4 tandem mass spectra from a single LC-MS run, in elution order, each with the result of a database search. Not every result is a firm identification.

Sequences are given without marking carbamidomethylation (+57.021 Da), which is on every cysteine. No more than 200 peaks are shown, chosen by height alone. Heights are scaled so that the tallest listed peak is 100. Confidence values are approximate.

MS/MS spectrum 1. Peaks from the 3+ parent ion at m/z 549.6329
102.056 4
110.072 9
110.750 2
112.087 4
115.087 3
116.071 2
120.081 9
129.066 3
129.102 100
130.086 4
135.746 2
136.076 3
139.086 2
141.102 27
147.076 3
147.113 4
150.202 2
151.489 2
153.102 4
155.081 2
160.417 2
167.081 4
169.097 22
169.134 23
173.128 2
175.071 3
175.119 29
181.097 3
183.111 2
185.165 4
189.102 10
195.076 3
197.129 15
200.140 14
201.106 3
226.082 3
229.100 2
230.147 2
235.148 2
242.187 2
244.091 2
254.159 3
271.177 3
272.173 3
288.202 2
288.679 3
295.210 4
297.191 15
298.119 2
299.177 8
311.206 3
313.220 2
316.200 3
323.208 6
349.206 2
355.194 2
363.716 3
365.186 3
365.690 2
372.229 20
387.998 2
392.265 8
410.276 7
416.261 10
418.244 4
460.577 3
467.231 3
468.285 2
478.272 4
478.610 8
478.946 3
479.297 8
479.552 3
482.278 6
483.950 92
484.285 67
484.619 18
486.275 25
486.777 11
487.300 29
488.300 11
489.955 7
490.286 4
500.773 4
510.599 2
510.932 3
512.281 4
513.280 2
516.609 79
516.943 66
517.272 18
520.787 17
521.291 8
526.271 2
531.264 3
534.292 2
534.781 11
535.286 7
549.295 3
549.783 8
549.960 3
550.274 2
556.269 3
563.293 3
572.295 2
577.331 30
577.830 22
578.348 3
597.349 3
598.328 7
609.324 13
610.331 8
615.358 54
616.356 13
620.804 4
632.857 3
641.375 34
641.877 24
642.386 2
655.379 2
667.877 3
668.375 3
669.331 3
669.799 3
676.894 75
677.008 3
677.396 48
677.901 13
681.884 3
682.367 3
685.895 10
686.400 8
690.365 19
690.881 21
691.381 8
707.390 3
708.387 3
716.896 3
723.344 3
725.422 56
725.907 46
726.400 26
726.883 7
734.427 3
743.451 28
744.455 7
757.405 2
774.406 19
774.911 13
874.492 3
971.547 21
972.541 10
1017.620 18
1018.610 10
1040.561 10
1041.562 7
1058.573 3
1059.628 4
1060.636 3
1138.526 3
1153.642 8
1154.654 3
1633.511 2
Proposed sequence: VPAKLS[Phospho]PMKQAQLR - high
Peaks accounted for: 516.609 -> y13+++, 676.894 -> y12-H3PO4++, 516.943 -> y13+++ iso1, 725.422 -> y13-H3PO4++, 615.358 -> y5, 677.396 -> y12-H3PO4++ iso1, 641.375 -> y11-H3PO4++, 577.331 -> y10-H3PO4++, 487.300 -> y4, 175.119 -> y1, 743.451 -> y6, 141.102 -> internal-PA-CO, 486.275 -> y8++, 641.877 -> y11-H3PO4++ iso1, 169.134 -> a2, 169.097 -> internal-PA, 577.830 -> y10-H3PO4++ iso1, 971.547 -> y8, 372.229 -> y6++, 690.365 -> y11++, 774.406 -> y13++, 520.787 -> y9-H3PO4++, 197.129 -> b2, 297.191 -> internal-PAK, 200.140 -> internal-AK, 774.911 -> y13++ iso1, 616.356 -> y5 iso1, 677.901 -> y12-H3PO4++ iso2, 486.777 -> y8++ iso1, 488.300 -> y4 iso1, 1040.561 -> y9-H3PO4, 416.261 -> y3, 1153.642 -> y10-H3PO4, 521.291 -> y9-H3PO4++ iso1, 744.455 -> y6 iso1, 410.276 -> internal-PAKL, 1041.562 -> y9-H3PO4 iso1, 598.328 -> y5-NH3, 112.087 -> Imm-R-NH3, 460.577 -> y11+++, 363.716 -> y6-NH3++, 874.492 -> y7, 201.106 -> internal-PM-CO, 271.177 -> y2-NH3, 1154.654 -> y10-H3PO4 iso1, 242.187 -> internal-KL, 288.202 -> y2, 313.220 -> internal-AKL, 229.100 -> internal-PM

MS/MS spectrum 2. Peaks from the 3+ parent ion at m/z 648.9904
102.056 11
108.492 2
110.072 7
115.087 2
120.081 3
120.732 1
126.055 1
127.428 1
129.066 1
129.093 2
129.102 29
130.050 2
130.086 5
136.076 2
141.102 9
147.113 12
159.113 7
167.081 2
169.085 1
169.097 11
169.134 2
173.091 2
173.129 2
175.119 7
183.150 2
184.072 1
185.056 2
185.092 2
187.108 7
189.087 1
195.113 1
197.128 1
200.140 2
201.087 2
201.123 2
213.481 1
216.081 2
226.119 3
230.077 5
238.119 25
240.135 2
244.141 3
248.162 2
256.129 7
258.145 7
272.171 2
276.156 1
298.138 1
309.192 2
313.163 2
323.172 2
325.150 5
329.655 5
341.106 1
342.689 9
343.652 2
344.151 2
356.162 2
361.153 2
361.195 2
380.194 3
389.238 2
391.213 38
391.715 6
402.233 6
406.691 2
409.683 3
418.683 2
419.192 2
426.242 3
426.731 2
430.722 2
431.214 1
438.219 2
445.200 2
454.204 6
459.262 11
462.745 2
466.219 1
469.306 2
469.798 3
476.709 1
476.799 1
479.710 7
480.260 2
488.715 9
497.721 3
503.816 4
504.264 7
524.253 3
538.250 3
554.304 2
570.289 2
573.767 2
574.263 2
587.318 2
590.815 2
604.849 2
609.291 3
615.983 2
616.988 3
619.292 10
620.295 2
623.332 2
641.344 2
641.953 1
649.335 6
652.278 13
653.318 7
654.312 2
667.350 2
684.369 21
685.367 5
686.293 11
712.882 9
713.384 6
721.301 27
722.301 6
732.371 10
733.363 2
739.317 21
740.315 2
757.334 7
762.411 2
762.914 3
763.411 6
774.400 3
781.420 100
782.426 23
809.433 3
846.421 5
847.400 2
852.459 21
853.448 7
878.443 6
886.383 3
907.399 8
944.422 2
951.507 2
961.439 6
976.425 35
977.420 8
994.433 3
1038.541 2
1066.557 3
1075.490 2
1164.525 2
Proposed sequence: RSS[Phospho]LQSPASVAPPQGPGTK - fairly high; else RS[Phospho]SLQSPASVAPPQGPGTK - very low
The site of the modification is ambiguous.
Peaks accounted for for the first candidate: 781.420 -> y8, 391.213 -> y8++, 976.425 -> b9-H2O, 129.102 -> y1-H2O, 721.301 -> b6-H2O, 238.119 -> internal-SPA-H2O, 782.426 -> y8 iso1, 684.369 -> y7, 739.317 -> b6, 852.459 -> y9, 652.278 -> b5, 147.113 -> y1, 169.097 -> internal-PA, 459.262 -> y5, 141.102 -> internal-PA-CO, 342.689 -> y7++, 488.715 -> b9-H2O++, 907.399 -> b8, 977.420 -> b9-H2O iso1, 256.129 -> internal-SPA, 258.145 -> internal-ASV, 159.113 -> internal-SV-CO, 187.108 -> internal-SV, 763.411 -> y8-H2O, 454.204 -> b8++, 722.301 -> b6-H2O iso1, 402.233 -> y4, 391.715 -> y8++ iso1, 685.367 -> y7 iso1, 130.086 -> y1-NH3, 1066.557 -> b11-H3PO4, 426.242 -> b4-H3PO4, 380.194 -> internal-PPQG, 994.433 -> b9, 409.683 -> b7-H2O++, 538.250 -> b10-H2O++, 809.433 -> b8-H3PO4, 497.721 -> b9++, 244.141 -> b2, 226.119 -> internal-PQ, 587.318 -> y6, 240.135 -> internal-ASV-H2O, 1164.525 -> b11, 740.315 -> b6 iso1, 1038.541 -> y11, 323.172 -> internal-PPQ, 554.304 -> b5-H3PO4, 418.683 -> b7++, 570.289 -> y6-NH3, 361.153 -> b6-H2O++, 445.200 -> b8-H2O++, 951.507 -> y10, 573.767 -> b11-H2O++, 641.344 -> b6-H3PO4, 426.731 -> y9++, 1075.490 -> b10-H2O, 167.081 -> internal-SP-H2O, 667.350 -> y7-NH3, 313.163 -> b3-H3PO4, 248.162 -> y2, 574.263 -> b11-H2O++ iso1, 185.092 -> internal-SP, 195.113 -> internal-PP

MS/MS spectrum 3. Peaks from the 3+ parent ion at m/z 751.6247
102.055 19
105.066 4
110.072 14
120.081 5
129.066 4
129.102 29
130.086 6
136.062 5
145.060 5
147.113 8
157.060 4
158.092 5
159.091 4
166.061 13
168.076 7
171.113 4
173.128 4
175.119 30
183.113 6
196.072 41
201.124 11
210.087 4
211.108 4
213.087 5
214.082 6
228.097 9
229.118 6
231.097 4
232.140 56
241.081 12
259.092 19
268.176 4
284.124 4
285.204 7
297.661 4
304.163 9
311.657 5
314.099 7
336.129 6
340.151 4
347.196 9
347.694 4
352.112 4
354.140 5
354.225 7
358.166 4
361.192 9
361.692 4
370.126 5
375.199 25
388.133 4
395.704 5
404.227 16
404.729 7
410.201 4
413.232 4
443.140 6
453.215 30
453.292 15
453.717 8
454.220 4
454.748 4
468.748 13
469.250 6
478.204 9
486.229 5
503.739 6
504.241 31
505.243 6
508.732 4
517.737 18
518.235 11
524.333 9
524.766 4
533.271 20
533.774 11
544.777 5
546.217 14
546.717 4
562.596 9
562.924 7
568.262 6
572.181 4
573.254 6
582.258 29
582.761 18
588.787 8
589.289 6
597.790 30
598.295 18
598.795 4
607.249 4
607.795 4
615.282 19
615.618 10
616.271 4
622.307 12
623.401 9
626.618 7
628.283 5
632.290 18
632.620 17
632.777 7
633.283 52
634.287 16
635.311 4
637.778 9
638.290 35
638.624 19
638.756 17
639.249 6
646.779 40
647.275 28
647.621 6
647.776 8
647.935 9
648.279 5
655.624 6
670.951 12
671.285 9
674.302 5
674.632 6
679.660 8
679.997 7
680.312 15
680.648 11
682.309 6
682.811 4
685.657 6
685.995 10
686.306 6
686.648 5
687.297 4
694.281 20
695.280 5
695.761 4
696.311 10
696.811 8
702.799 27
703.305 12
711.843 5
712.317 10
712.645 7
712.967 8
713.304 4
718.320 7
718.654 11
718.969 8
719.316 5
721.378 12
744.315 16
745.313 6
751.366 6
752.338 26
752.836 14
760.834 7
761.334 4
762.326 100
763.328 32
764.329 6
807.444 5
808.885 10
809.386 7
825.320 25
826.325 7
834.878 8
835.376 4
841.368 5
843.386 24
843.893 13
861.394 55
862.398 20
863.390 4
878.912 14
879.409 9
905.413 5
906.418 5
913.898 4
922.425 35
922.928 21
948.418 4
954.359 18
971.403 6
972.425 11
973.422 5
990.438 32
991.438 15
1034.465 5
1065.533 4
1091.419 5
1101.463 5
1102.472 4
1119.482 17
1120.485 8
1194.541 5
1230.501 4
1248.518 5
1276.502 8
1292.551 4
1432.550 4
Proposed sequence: GSS[Phospho]SAS[Phospho]IVKGQHEMSEMDGR - medium; else GS[Phospho]SSAS[Phospho]IVKGQHEMSEMDGR - very low
The site of the modification is ambiguous.
Peaks accounted for for the first candidate: 232.140 -> y2, 922.425 -> y17-H3PO4++, 175.119 -> y1, 702.799 -> y12++, 825.320 -> y7, 843.386 -> y15-H3PO4++, 922.928 -> y17-H3PO4++ iso1, 694.281 -> y6, 102.055 -> Imm-E, 954.359 -> y8, 638.756 -> y11++, 546.217 -> y9++, 110.072 -> Imm-H, 878.912 -> y16-H3PO4++, 843.893 -> y15-H3PO4++ iso1, 703.305 -> y12++ iso1, 808.885 -> y14++, 879.409 -> y16-H3PO4++ iso1, 478.204 -> y4, 718.969 -> p-H3PO4+++, 1276.502 -> y11, 809.386 -> y14++ iso1, 826.325 -> y7 iso1, 214.082 -> b3-H3PO4, 971.403 -> y17++, 1091.419 -> y9, 145.060 -> b2, 158.092 -> y1-NH3, 695.280 -> y6 iso1, 231.097 -> y4-NH3++, 607.249 -> y5, 546.717 -> y9++ iso1

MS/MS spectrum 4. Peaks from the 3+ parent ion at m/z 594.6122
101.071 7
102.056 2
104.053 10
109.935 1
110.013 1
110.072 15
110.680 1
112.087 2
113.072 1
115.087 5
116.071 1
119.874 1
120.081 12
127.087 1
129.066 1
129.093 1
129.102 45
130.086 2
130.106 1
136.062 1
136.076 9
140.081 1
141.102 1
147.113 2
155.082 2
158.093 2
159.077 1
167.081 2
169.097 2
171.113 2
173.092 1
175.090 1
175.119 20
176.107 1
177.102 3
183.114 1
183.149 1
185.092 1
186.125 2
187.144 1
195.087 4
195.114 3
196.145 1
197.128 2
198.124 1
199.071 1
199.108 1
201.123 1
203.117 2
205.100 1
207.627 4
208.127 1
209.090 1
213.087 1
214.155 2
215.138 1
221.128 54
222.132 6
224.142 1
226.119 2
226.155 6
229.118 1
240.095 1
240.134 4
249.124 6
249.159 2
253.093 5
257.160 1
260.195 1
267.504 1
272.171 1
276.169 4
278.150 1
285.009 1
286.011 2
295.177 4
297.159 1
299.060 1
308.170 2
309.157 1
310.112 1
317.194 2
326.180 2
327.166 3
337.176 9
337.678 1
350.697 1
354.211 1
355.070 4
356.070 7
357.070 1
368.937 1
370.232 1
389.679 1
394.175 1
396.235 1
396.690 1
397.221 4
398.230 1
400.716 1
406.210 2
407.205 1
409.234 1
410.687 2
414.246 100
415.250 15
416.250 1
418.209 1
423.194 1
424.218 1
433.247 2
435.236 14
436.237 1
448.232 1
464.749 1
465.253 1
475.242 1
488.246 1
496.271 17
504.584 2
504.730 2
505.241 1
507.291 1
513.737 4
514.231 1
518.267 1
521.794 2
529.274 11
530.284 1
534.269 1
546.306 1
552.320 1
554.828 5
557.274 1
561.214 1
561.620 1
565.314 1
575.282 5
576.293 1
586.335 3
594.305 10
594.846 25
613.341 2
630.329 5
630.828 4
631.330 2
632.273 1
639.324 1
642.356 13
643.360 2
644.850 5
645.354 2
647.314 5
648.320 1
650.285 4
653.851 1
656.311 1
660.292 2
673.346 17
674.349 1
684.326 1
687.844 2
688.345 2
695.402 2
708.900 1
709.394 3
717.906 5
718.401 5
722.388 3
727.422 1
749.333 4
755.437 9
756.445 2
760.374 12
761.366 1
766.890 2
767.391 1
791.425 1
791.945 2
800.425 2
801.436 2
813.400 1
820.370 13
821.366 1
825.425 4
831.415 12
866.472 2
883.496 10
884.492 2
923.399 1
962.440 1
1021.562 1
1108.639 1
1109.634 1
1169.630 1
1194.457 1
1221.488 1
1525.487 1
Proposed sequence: ARS[Phospho]PSVAAMASPQLCR - fairly high; else ARSPS[Phospho]VAAMASPQLCR - very low
The site of the modification is ambiguous.
Peaks accounted for for the first candidate: 175.119 -> y1, 673.346 -> y5, 820.370 -> b8, 831.415 -> y7, 760.374 -> y6, 104.053 -> Imm-M, 337.176 -> y5++, 101.071 -> Imm-Q, 749.333 -> b7, 722.388 -> b8-H3PO4, 158.093 -> y1-NH3, 410.687 -> b8++, 660.292 -> b6-H2O, 112.087 -> Imm-R-NH3, 326.180 -> b7-H3PO4++, 656.311 -> y5-NH3, 448.232 -> y3, 576.293 -> y4, 337.678 -> y5++ iso1, 813.400 -> y7-H2O, 407.205 -> y7-H2O++, 674.349 -> y5 iso1, 561.214 -> b5-H2O

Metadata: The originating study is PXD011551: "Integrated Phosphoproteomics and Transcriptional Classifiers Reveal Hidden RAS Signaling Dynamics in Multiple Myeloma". Species of origin: Homo sapiens. Recorded for this sample: health: multiple myeloma; strain: MM.1S; extract: phosphopeptide enrichment (Fe3+-IMAC). Cleaved with trypsin. Mass spectrometer: Q Exactive Plus. Fragmentation method: HCD.